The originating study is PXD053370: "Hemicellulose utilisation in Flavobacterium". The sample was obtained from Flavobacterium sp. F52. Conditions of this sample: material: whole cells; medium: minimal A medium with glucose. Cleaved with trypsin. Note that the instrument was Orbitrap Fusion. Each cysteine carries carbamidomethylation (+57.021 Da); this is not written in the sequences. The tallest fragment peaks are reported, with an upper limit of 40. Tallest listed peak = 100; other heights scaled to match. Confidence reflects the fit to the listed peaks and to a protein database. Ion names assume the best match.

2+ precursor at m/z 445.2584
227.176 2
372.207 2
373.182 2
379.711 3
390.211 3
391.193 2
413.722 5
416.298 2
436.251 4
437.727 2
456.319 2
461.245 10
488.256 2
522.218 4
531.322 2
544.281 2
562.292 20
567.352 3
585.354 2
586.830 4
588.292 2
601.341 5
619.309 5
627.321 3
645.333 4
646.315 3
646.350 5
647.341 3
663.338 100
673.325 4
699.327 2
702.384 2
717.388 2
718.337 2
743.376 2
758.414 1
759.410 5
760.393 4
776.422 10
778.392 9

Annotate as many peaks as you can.
* 390.211 = y3
* 461.245 = y4
* 562.292 = y5
* 663.338 = y6
* 776.422 = y7
* 227.176 = b2
* 373.182 = y3-NH3
* 544.281 = y5-H2O
* 645.333 = y6-H2O
* 646.315 = y6-NH3
* 758.414 = y7-H2O
* 379.711 = y7-H2O²⁺
* 436.251 = precursor-H2O²⁺

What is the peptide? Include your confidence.
LITTAQSR, probability 99%

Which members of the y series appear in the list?
y3, y4, y5, y6 and y7.

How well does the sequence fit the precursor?
Compared with the calculated m/z (445.2587), the error amounts to -0.7 ppm.

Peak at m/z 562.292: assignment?
That peak, m/z 562.292, is y5: the last 5 residues (TAQSR), charge 1+.